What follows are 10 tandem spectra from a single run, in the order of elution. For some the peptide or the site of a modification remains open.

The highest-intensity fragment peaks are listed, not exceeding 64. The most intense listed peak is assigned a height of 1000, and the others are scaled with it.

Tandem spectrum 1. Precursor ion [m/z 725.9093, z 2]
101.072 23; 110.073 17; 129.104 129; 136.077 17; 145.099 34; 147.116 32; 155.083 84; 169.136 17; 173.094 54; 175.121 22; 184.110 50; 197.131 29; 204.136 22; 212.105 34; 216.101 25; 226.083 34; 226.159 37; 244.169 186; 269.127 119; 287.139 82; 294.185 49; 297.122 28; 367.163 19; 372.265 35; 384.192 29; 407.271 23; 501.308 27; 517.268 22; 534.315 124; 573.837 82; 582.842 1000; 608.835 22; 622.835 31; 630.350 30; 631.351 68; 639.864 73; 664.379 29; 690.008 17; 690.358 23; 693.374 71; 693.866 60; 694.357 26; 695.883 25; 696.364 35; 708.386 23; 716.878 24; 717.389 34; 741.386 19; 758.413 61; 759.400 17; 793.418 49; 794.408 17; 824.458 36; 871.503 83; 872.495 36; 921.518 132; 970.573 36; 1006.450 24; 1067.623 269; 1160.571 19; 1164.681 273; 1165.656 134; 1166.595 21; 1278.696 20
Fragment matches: 147.12 y1; 244.17 y2; 372.27 y3; 501.31 y4; 630.35 y5; 758.41 y6; 871.50 y7; 970.57 y8; 1067.62 y9; 534.32 y9++; 1164.68 y10; 582.84 y10++; 639.86 y11++; 173.09 b2; 287.14 b3; 384.19 b4; 129.10 y1-H2O; 226.16 y2-H2O; 741.39 y6-NH3; 573.84 y10-H2O++; 631.35 y11-NH3++; 155.08 b2-H2O; 269.13 b3-H2O; 367.16 b4-NH3; 145.10 a2; 717.39 parent-NH3++; 169.14 int PV-CO; 184.11 int NP-CO; 197.13 int PV; 212.11 int NP; 216.10 int TN; 294.19 int PPV; 407.27 int PPVI; 664.38 int PPVIQE; 696.36 int PVIQEE; 101.07 immonium Q
Best hit: ATNPPVIQEEKPK (very high, 99%)
Elemental formula: C64H107N17O21
Calculated monoisotopic mass: 1449.7827 Da
Mass error: +14.7 ppm
Explained intensity: 77%
Source protein: Protein disulfide-isomerase A3 (PDIA3, P30101)
Taxon: Homo sapiens
Observed mass: 1449.804 Da
Termini: one end was not made by the enzyme
Residues whose order the peaks leave open: A1-T2

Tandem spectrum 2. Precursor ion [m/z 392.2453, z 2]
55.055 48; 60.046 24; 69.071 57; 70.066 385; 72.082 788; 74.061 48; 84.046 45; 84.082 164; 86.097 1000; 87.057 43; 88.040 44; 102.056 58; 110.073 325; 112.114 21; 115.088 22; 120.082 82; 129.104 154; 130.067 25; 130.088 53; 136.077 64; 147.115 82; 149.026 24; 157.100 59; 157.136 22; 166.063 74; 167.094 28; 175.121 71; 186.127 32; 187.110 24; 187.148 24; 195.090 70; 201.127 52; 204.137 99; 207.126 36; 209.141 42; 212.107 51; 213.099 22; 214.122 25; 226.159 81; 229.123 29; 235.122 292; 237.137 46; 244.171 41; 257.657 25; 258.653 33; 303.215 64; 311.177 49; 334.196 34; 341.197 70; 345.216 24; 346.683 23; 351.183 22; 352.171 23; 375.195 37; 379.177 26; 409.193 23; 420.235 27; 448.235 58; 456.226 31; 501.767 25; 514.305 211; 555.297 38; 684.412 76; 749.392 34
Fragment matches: 147.12 y1; 204.14 y2; 514.31 y5; 257.66 y5++; 684.41 y7; 157.10 b2; 130.09 y1-NH3; 186.13 y2-H2O; 187.11 y2-NH3; 334.20 y7-NH3++; 129.10 a2; 212.11 int PN; 214.12 int NV; 311.18 int PNV; 70.07 immonium P; 72.08 immonium V; 84.08 immonium K-NH3; 86.10 immonium L/I; 87.06 immonium N
Best hit: VGLPNVGK (moderate, 70%) or anything else (very low, 30%)
Observed mass: 782.476 Da

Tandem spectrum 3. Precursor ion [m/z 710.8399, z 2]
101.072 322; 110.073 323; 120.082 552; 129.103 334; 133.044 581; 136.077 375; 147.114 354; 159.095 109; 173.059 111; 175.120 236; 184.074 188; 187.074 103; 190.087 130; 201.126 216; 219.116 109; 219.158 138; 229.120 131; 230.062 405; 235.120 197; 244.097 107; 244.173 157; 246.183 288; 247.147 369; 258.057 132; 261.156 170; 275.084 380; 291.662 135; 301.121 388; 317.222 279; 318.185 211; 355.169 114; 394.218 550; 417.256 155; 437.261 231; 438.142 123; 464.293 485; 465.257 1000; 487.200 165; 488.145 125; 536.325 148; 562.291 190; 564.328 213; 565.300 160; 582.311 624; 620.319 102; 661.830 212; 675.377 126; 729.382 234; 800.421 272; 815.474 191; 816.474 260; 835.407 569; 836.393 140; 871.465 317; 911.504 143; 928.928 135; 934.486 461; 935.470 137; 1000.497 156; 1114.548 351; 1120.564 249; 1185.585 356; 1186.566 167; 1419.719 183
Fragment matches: 147.11 y1; 261.16 y2; 562.29 y5; 675.38 y6; 835.41 y7; 934.49 y8; 1120.56 y9; 173.06 b2; 301.12 b3; 487.20 b4; 129.10 y1-H2O; 101.07 immonium Q; 133.04 immonium C(cam); 159.10 immonium W
Best hit: DGQWVC[+57.0215]ISDVNK (high, 90%)
Elemental formula: C60H93N17O21S
Calculated monoisotopic mass: 1419.6453 Da
Mass error: +14.1 ppm
Explained intensity: 25%
Source protein: Protein SEC13 homolog (SEC13, P55735)
Taxon: Homo sapiens
Observed mass: 1419.665 Da
Termini: one end was not made by the enzyme
Residues whose order the peaks leave open: D1-G2, S8-V10

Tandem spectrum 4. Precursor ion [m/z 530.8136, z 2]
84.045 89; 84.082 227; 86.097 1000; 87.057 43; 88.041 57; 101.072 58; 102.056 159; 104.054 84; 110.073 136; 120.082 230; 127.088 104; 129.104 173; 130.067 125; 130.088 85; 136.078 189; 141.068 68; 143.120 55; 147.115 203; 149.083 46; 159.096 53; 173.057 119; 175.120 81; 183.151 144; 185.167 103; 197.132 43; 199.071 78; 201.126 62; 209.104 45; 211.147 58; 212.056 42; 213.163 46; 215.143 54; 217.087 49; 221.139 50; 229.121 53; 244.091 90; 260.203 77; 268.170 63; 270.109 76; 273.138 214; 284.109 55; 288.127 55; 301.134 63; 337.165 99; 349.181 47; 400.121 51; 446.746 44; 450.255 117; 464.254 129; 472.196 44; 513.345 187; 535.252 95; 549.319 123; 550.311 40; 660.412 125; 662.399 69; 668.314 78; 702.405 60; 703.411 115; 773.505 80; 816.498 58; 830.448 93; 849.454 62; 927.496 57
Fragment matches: 147.12 y1; 513.35 y5; 660.41 y6; 773.51 y7; 129.10 y1-H2O; 130.09 y1-NH3; 141.07 b2-H2O; 270.11 b3-H2O; 84.05 immonium E-H2O; 84.08 immonium K-NH3; 86.10 immonium L/I; 102.06 immonium E; 120.08 immonium F
Best hit: ASELFPAVVK (moderate, 80%) or anything else (very low, 20%)
Observed mass: 1059.613 Da

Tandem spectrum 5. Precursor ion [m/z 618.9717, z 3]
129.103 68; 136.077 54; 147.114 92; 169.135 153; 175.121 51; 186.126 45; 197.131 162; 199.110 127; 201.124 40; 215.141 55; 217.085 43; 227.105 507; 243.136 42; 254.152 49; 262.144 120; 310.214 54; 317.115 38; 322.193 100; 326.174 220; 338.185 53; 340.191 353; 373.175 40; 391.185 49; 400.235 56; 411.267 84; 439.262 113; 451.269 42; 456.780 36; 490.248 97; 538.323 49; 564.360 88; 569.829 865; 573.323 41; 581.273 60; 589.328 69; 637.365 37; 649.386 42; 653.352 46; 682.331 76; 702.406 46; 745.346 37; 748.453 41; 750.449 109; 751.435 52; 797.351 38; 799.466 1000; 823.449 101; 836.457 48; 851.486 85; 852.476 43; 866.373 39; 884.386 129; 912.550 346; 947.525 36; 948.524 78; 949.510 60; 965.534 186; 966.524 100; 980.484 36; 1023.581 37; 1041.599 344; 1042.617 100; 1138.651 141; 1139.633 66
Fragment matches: 175.12 y1; 322.19 y2; 581.27 y5; 682.33 y6; 797.35 y7; 884.39 y8; 217.09 b2; 745.35 b6; 373.18 b6++; 866.37 y8-H2O
Best hit: TDLEK[+43.0058]DIISDTSGDFR (very low, 35%) or anything else (moderate, 65%)
Observed mass: 1853.893 Da

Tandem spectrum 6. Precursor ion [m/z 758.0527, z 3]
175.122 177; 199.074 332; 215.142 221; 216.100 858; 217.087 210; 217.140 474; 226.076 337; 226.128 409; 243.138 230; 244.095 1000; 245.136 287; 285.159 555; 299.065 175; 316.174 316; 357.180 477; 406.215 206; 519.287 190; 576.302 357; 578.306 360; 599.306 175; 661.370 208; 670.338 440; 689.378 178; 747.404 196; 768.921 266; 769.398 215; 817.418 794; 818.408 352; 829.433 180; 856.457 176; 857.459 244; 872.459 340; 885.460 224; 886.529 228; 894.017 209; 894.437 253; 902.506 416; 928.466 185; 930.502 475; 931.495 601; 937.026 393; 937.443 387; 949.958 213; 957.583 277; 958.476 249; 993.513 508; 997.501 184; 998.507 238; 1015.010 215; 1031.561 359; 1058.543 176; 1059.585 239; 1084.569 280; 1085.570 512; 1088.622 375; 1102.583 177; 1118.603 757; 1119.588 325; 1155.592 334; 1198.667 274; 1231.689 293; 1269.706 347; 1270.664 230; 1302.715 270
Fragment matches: 519.29 y4; 576.30 y5; 689.38 y6; 931.50 y8; 1102.58 y9; 1302.72 y11; 768.92 y13++; 958.48 y16++; 1015.01 y17++; 244.10 b2; 357.18 b3; 1084.57 y9-H2O; 1085.57 y9-NH3; 1198.67 y10-NH3; 885.46 y15-NH3++; 949.96 y16-NH3++; 216.10 a2
Best hit: NELESYAYSLK[+43.0058]NQIGDKEK (very low, 35%) or anything else (moderate, 65%)
Observed mass: 2271.136 Da

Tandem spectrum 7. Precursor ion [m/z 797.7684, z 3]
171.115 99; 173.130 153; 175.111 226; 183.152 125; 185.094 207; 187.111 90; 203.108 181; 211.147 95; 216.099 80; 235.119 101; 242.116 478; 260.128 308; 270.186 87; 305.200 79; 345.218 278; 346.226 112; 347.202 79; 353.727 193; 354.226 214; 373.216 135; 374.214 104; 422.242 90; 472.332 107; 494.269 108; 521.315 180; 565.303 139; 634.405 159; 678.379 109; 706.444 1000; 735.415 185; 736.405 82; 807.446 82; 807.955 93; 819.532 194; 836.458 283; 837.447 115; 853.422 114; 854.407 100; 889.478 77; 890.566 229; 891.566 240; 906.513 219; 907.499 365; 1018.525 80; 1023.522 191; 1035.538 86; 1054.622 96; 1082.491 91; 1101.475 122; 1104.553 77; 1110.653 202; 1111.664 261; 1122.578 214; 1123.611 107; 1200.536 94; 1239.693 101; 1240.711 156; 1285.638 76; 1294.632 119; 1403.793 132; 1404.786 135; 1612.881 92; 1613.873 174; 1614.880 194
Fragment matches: 472.33 y4; 305.20 y5++; 706.44 y6; 353.73 y6++; 819.53 y7; 890.57 y8; 1110.65 y10; 1239.69 y11; 1612.88 y14; 345.22 y6-NH3++; 374.21 int PIY; 891.57 y8 isotope; 1111.66 y10 isotope; 1613.87 y14 isotope; 1614.88 y14 2nd isotope
Best hit: GDGVTHIVPIYEGYALPHAILR (high, 90%)
Elemental formula: C111H171N29O30
Calculated monoisotopic mass: 2390.2747 Da
Mass error: +3.6 ppm
Explained intensity: 33%
Source protein: Beta-actin-like protein 2 (ACTBL2, Q562R1)
Taxon: Homo sapiens
Observed mass: 2390.283 Da
Termini: one end was not made by the enzyme
Residues whose order the peaks leave open: G1-V8, P9-Y11, G13-Y14, A19-R22

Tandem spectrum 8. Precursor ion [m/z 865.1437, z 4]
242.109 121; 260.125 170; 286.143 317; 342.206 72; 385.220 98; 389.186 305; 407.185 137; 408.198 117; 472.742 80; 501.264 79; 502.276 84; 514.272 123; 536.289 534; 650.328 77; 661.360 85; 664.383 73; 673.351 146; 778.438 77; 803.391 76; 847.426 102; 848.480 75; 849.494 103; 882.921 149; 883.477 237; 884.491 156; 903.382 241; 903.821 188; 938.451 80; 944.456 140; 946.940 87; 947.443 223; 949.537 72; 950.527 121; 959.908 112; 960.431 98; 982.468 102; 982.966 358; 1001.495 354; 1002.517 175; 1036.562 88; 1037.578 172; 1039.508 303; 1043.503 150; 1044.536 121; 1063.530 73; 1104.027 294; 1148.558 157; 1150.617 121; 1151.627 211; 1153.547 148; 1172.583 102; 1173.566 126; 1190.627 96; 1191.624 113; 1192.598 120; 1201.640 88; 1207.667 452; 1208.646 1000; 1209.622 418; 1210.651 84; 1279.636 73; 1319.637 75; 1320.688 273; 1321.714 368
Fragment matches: nothing assigned
Best hit: no confident match
Observed mass: 3456.546 Da

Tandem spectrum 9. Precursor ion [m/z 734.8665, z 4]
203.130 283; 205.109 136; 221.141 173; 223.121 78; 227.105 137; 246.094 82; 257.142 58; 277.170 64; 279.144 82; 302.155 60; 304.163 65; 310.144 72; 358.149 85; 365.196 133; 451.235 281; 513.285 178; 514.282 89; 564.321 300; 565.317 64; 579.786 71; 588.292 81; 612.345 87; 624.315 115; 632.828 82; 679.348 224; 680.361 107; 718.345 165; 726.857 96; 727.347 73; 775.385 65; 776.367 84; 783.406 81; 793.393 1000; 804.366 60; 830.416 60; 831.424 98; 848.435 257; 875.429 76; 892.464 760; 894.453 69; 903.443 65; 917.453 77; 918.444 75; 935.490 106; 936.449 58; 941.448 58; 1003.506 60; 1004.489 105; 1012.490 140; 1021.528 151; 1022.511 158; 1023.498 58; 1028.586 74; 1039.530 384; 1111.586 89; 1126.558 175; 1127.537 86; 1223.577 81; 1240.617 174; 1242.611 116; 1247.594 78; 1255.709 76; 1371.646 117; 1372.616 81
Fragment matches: 304.16 y2; 451.24 y3; 564.32 y4; 679.35 y5; 793.39 y6; 892.46 y7; 1039.53 y8; 1126.56 y9; 1240.62 y10; 1371.65 y11; 365.20 b3; 848.44 b8; 632.83 b12++; 726.86 b14++; 783.41 b15++; 775.39 y6-H2O; 776.37 y6-NH3; 875.43 y7-NH3; 1021.53 y8-H2O; 1022.51 y8-NH3; 1223.58 y10-NH3; 830.42 b8-H2O; 917.45 b9-H2O; 918.44 b9-NH3; 1004.49 b10-H2O; 588.29 b11-H2O++; 1247.59 b12-NH3; 624.32 b12-NH3++; 718.35 b14-NH3++; 246.09 int MN; 302.16 int MGI
Best hit: QVHPDTGISSK[+43.0058]AMGIMNSFVNDIFER (high, 90%)
Elemental formula: C126H198N36O41S2
Calculated monoisotopic mass: 2935.3957 Da
Mass error: +14.0 ppm
Explained intensity: 64%
Observed mass: 2935.437 Da
Residues whose order the peaks leave open: Q1-H3, P4-I8, S9-A12, M13-G14, E25-R26

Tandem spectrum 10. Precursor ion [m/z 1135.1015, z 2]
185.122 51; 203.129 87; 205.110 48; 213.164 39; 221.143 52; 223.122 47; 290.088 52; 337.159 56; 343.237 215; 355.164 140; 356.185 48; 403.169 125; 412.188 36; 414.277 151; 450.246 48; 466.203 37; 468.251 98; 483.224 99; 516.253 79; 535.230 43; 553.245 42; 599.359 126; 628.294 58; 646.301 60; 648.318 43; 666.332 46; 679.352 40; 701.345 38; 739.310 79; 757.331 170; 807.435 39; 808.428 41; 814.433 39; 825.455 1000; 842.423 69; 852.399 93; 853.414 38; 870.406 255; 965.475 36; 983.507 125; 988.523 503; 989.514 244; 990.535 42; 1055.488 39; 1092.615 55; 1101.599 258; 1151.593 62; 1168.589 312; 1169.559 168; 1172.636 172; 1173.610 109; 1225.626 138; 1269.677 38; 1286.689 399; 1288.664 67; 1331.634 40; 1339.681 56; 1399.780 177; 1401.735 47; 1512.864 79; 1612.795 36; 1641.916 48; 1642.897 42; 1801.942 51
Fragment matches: 343.24 y3; 414.28 y4; 599.36 y6; 825.46 y8; 988.52 y9; 1101.60 y10; 1172.64 y11; 1286.69 y12; 1399.78 y13; 1512.86 y14; 1641.92 y15; 1801.94 y16; 355.16 b4; 468.25 b5; 628.29 b6; 757.33 b7; 870.41 b8; 983.51 b9; 1168.59 b11; 807.44 y8-H2O; 808.43 y8-NH3; 1269.68 y12-NH3; 337.16 b4-H2O; 450.25 b5-H2O; 739.31 b7-H2O; 852.40 b8-H2O; 965.48 b9-H2O; 842.42 a8; 213.16 int VL; 403.17 int LC[+57.0215]E; 412.19 int PEGQ; 483.22 int PEGQA; 516.25 int LC[+57.0215]EL
Best hit: D[-18.0106]GTVLC[+57.0215]ELINALYPEGQAPVK (low, 45%) or DGT[-18.0106]VLC[+57.0215]ELINALYPEGQAPVK (low, 40%) or anything else (very low, 15%)
Source protein: Transgelin-2 (TAGLN2, P37802)
Taxon: Homo sapiens
Observed mass: 2268.188 Da

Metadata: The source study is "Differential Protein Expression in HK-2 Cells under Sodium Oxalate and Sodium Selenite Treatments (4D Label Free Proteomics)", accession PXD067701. Biological source: Homo sapiens. Sample details: strain: HK-2; material: cells. Proteolytic enzyme: trypsin. The instrument was Q Exactive, and the fragmentation method was HCD.